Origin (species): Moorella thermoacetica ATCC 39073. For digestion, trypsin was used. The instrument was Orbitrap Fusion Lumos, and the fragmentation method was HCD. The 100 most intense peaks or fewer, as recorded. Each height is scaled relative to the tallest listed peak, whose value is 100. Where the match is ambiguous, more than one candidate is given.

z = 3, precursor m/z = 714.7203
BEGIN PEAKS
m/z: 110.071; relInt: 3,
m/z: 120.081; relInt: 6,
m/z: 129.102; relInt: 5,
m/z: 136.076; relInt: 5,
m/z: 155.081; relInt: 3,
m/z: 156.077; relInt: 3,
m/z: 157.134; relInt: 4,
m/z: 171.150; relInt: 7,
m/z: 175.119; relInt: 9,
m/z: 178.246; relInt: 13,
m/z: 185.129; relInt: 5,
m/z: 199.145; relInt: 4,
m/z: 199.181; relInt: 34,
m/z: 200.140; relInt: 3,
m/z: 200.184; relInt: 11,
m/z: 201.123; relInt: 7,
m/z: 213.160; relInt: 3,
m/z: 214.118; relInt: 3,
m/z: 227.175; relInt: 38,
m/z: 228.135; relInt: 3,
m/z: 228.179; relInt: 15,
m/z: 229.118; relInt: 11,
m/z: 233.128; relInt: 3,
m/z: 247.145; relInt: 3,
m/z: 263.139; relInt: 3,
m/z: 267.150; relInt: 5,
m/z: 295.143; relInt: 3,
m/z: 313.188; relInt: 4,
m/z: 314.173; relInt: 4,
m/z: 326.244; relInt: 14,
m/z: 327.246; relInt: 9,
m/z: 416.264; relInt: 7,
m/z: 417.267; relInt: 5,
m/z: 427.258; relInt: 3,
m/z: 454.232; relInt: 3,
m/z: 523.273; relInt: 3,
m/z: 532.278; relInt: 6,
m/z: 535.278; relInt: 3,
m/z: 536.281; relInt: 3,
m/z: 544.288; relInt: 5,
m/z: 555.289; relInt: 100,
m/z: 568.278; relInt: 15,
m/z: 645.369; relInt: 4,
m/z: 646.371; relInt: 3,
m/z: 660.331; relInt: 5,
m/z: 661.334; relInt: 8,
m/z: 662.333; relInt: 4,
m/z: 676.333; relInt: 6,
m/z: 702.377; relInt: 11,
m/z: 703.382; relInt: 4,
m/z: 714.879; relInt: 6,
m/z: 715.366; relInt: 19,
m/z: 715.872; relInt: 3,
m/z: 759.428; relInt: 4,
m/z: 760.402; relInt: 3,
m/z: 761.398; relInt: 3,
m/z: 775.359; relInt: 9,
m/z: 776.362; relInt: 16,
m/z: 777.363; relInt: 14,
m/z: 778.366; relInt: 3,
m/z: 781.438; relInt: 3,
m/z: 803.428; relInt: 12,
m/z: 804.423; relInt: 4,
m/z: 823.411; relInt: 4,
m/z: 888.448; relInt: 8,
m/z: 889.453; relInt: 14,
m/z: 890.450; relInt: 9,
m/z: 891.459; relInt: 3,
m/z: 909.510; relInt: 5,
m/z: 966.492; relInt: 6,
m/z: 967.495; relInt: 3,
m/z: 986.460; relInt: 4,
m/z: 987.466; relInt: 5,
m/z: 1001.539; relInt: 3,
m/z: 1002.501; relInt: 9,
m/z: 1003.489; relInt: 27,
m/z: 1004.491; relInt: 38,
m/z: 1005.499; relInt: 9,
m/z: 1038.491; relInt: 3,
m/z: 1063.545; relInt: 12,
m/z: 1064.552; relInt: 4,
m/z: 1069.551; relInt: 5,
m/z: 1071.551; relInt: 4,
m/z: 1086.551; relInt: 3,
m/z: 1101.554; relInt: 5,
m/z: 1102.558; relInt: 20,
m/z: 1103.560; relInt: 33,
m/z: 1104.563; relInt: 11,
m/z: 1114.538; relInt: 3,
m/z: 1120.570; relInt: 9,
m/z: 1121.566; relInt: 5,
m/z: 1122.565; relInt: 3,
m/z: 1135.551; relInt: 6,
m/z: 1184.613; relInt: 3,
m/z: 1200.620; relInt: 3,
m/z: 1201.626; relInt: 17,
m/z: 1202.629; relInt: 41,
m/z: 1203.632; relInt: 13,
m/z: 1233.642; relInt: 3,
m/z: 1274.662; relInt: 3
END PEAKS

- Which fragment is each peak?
  136.076 = immonium Y | 175.119 = y1 | 201.123 = a2 | 229.118 = b2 | 314.173 = y5-18(2+) | 523.273 = y9-18(2+) | 532.278 = y4 | 645.369 = y5 | 646.371 = y5 13C | 702.377 = y6 | 703.382 = y6 13C | 781.438 = b7 | 803.428 = y7 | 909.510 = b8 | 966.492 = y8 | 967.495 = y8 13C | 1063.545 = y9 | 1064.552 = y9 13C | 1102.558 = y10-18 | 1103.560 = y10-17 | 1104.563 = y10-17 13C | 1120.570 = y10 | 1121.566 = y10 13C | 1122.565 = y10 13C2 | 1233.642 = y11

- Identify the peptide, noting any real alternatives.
  VEVKPEVQLGPYTGLEVER, 99%